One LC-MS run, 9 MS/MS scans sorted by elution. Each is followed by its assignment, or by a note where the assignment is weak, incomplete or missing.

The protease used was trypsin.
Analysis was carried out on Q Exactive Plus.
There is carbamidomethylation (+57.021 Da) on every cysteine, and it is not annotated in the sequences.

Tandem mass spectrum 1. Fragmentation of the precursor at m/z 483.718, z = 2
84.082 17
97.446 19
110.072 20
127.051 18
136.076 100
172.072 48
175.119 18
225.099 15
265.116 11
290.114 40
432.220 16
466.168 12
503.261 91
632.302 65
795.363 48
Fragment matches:
* 136.076 = Y immonium
* 503.261 = y4
* 632.302 = y5
* 795.363 = y6
* 172.072 = b2
* 175.119 = y1
* 432.220 = y3
First choice: GNYEAQ[+0.9840]QR, low, 50% / GNYEAQQ[+0.9840]R, low, 50%
Too few site-determining ions to place the modification firmly.

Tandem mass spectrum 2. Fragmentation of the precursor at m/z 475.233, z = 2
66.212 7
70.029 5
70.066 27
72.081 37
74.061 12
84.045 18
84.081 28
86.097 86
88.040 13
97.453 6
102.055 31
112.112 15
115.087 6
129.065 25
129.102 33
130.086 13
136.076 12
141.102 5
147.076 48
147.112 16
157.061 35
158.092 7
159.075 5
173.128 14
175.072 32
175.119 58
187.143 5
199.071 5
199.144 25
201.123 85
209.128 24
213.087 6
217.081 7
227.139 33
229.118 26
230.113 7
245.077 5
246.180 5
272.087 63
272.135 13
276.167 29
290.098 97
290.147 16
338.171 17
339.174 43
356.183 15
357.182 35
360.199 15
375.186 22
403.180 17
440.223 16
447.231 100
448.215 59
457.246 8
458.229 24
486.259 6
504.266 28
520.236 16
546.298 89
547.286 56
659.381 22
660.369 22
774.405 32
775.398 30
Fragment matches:
* 290.098 = b3
* 86.097 = L/I immonium
* 272.087 = b3-H2O
* 448.215 = y4
* 175.119 = y1
* 547.286 = y5
* 147.076 = a2
* 72.081 = V immonium
* 157.061 = b2-H2O
* 175.072 = b2
* 775.398 = y7
* 375.186 = a4
* 660.369 = y6
* 403.180 = b4
* 290.147 = y2
* 88.040 = D immonium
* 272.135 = y2-H2O
* 158.092 = y1-NH3
First choice: SSDLVSAN[+0.9840]R, high, 85% / something else, very low, 15%
Matched intensity: 41% | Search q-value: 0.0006

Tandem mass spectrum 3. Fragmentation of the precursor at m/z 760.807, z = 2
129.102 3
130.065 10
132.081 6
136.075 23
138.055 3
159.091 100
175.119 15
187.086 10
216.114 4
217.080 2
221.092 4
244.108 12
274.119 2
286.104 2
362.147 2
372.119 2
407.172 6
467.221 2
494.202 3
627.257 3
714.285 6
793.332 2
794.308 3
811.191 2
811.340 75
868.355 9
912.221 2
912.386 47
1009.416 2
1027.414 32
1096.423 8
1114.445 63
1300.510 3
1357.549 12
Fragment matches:
* 159.091 = W immonium
* 811.340 = y6
* 1114.445 = y9
* 912.386 = y7
* 1027.414 = y8
* 136.075 = Y immonium
* 175.119 = y1
* 1357.549 = y11
* 244.108 = int GW
* 1096.423 = y9-H2O
* 407.172 = b3
* 714.285 = y5
* 221.092 = b2
* 216.114 = int GW-CO
* 494.202 = b4
* 1300.510 = y10
* 627.257 = y4
* 794.308 = y6-NH3
* 1009.416 = y8-H2O
* 467.221 = y3
* 793.332 = y6-H2O
* 274.119 = int WS
* 217.080 = int DT
First choice: YGWSDTPSCYER, very high, 99%
Matched intensity: 89% | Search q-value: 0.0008 | Peptide ends: one end was not made by the enzyme

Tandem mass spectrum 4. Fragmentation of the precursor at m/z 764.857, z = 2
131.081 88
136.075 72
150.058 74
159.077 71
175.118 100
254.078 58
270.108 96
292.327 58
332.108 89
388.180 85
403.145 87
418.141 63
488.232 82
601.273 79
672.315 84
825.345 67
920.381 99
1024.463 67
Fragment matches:
* 270.108 = b3-H2O
* 332.108 = int SED
* 131.081 = a2
* 403.145 = b4
* 672.315 = y6
* 601.273 = y5
* 150.058 = y1
* 159.077 = b2
First choice: ASEDLQNVAHNSLM, high, 90%
Matched intensity: 47% | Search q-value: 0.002 | Peptide ends: one end was not made by the enzyme

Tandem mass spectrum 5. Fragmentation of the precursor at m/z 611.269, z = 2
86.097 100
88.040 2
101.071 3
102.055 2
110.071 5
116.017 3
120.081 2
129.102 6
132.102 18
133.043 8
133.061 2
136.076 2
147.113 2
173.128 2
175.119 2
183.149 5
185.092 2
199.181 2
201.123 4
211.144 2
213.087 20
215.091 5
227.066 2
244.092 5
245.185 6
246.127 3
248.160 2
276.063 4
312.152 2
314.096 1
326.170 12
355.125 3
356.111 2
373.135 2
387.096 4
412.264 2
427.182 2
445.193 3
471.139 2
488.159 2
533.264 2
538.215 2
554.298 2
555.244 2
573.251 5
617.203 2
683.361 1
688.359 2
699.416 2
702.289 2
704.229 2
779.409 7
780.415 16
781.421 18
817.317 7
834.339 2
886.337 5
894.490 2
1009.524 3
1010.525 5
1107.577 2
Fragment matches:
* 86.097 = L/I immonium
* 132.102 = y1
* 133.043 = C(cam) immonium
* 817.317 = b7
* 245.185 = y2
* 244.092 = int DQ
* 573.251 = b5
* 201.123 = b2
* 276.063 = int DC
* 101.071 = Q immonium
* 445.193 = b4
* 355.125 = int EDQ-H2O
* 702.289 = b6
* 373.135 = int EDQ
* 102.055 = E immonium
* 488.159 = int DQED
* 312.152 = b3-H2O
* 427.182 = b4-H2O
* 173.128 = a2
* 555.244 = b5-H2O
* 88.040 = D immonium
First choice: LSEDQEDCIL, very high, 99%
Matched intensity: 53% | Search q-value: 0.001 | Peptide ends: one end was not made by the enzyme

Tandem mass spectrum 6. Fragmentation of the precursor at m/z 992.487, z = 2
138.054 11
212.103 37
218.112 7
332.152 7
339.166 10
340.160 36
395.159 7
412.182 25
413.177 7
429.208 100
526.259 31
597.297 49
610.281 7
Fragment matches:
* 429.208 = y4
* 597.297 = y6
* 212.103 = int PN
* 340.160 = int PNQ
* 526.259 = int PSNNI
* 412.182 = y4-NH3
* 413.177 = int PSNN
* 332.152 = y3
* 218.112 = y2
First choice: TSTPSNNIILEDTPAPNQA isolated at M+1, low, 60% / something else, low, 40%

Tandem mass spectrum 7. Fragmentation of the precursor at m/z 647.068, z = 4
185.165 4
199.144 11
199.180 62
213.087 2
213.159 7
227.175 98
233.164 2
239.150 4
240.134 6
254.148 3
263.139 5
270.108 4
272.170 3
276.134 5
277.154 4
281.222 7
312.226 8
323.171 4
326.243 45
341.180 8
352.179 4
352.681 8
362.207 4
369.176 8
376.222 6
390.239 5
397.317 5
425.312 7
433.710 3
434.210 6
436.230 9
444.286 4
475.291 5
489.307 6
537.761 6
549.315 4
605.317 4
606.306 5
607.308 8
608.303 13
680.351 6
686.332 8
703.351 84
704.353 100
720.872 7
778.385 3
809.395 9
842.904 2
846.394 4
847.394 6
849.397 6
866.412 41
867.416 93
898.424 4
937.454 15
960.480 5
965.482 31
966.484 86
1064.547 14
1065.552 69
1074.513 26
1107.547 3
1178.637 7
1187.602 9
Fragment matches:
* 1074.513 = y9
* 937.454 = y8
* 608.303 = b6-NH3
* 436.230 = y4
* 809.395 = y7
* 1187.602 = y10
* 720.872 = y13 2+
* 537.761 = y9 2+
* 240.134 = b2-NH3
* 680.351 = y6
* 898.424 = y16-NH3 2+
* 239.150 = b2-H2O
* 549.315 = y5
* 778.385 = y14 2+
* 842.904 = y15 2+
First choice: QKPDGVFQEDGPVIHQEMIGGFR isolated at M+1, low, 45% / QKPDGVFQ[+0.9840]EDGPVIHQEMIGGFR, very low, 35% / something else, very low, 20%

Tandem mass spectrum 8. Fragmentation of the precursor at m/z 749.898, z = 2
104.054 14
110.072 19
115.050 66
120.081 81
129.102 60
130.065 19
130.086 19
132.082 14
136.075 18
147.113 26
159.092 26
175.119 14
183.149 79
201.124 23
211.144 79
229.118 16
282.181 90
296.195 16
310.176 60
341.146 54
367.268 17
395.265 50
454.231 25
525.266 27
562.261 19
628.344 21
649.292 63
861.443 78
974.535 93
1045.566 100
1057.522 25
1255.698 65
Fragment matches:
* 1045.566 = y9
* 974.535 = y8
* 282.181 = int PLA
* 183.149 = int PL-CO
* 211.144 = int PL
* 861.443 = y7
* 115.050 = b1
* 1255.698 = y11
* 649.292 = y5
* 129.102 = y1-H2O
* 310.176 = y2
* 341.146 = b3
* 395.265 = int PLAL
* 525.266 = b5
* 147.113 = y1
* 454.231 = b4
* 110.072 = H immonium
* 562.261 = y4
* 130.086 = y1-NH3
* 136.075 = Y immonium
First choice: [+43.0058]-AEPLALIVSHDYK, high, 90%
Matched intensity: 79% | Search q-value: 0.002

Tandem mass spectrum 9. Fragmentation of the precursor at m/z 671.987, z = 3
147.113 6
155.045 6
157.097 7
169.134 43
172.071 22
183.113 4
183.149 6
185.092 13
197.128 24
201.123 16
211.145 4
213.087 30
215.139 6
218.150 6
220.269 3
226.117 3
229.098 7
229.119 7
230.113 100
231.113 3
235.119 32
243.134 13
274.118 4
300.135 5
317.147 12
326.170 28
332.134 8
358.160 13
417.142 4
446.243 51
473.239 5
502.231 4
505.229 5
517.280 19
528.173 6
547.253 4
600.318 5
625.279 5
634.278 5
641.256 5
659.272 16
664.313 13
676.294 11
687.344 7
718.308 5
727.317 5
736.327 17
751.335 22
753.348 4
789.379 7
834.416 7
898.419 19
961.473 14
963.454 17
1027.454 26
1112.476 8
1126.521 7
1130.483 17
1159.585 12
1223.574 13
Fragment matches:
* 446.243 = y4
* 326.170 = int PVE
* 1027.454 = y9
* 172.071 = b2
* 751.335 = y7
* 517.280 = y5
* 898.419 = y8
* 963.454 = y9-CH4SO
* 201.123 = y2-NH3
* 659.272 = b6-NH3
* 358.160 = int DLE
* 664.313 = y6
* 1223.574 = y11
* 1159.585 = y11-CH4SO
* 676.294 = b6
* 834.416 = y8-CH4SO
* 789.379 = b7
* 1126.521 = y10
* 155.045 = b2-NH3
* 147.113 = y1
* 218.150 = y2
* 505.229 = y9-H2O 2+
* 300.135 = int APM
* 600.318 = y6-CH4SO
* 473.239 = int PVEF
* 417.142 = b4-NH3
* 547.253 = b5
First choice: GNFDLEIPVEFSM[+15.9949]APMAK isolated at M+2, very high, 99%
Matched intensity: 46% | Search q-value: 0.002